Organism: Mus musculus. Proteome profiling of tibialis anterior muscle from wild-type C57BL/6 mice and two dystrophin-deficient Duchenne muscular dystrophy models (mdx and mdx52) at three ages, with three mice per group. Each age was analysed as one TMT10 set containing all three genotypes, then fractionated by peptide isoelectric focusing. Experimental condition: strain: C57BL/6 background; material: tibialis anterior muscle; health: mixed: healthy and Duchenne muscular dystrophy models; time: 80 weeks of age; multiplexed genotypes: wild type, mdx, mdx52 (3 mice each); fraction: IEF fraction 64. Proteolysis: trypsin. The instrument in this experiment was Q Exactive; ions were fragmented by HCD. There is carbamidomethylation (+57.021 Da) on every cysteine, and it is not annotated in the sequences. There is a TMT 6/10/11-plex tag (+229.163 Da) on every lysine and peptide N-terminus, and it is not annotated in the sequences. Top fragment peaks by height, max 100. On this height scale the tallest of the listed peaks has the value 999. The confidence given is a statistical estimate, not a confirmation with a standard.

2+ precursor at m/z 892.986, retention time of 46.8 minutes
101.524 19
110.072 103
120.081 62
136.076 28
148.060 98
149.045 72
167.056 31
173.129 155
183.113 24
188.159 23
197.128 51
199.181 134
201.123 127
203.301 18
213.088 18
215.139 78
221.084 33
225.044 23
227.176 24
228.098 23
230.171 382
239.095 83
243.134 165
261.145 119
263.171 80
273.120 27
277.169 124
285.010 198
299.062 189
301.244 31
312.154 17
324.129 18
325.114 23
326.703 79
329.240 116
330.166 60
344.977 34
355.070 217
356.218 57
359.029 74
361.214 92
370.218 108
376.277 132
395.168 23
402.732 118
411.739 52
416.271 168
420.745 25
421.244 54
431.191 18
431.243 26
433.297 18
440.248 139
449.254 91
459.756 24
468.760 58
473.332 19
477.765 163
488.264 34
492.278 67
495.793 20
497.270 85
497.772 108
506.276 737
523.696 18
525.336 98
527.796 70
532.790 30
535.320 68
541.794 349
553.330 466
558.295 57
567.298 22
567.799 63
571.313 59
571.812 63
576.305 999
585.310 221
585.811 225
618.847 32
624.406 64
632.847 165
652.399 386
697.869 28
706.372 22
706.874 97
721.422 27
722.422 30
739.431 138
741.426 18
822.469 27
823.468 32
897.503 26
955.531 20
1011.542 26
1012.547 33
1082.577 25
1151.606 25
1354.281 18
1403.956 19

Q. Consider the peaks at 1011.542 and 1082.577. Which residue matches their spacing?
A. Subtraction gives 71.035, which matches the residue mass of alanine (A) (71.037).

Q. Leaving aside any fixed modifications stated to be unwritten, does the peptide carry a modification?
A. No, none to report.

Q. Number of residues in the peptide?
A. Residues: 16.

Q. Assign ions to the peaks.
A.
110.072  H immonium
148.060  y1
173.129  internal-SL-CO
183.113  internal-SL-H2O
199.181  internal-LL-CO
201.123  internal-SL
227.176  internal-LL
230.171  cleaved tag
243.134  y2-H2O
261.145  y2
273.120  internal-TGGG
301.244  a1
312.154  internal-SLE-H2O
329.240  b1
330.166  internal-SLE
356.218  y3-H2O
416.271  b2
468.760  b8-H2O++
477.765  b8++
497.270  b9-H2O++
506.276  b9++
525.336  a3
532.790  b10-H2O++
535.320  b3-H2O
541.794  b10++
553.330  b3
576.305  b11-H2O++
585.310  b11++
585.811  b11++ iso1
624.406  a4
632.847  b12-H2O++
652.399  b4
706.372  b13++
721.422  b5-H2O
739.431  b5
822.469  b6-H2O
897.503  b7
1011.542  b9
1082.577  b10
1151.606  b11-H2O

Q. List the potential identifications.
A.
1. VSHVSTGGGASLELLE, probability 0.99

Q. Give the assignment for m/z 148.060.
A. m/z 148.060: y1, the last residue (E), charge 1+.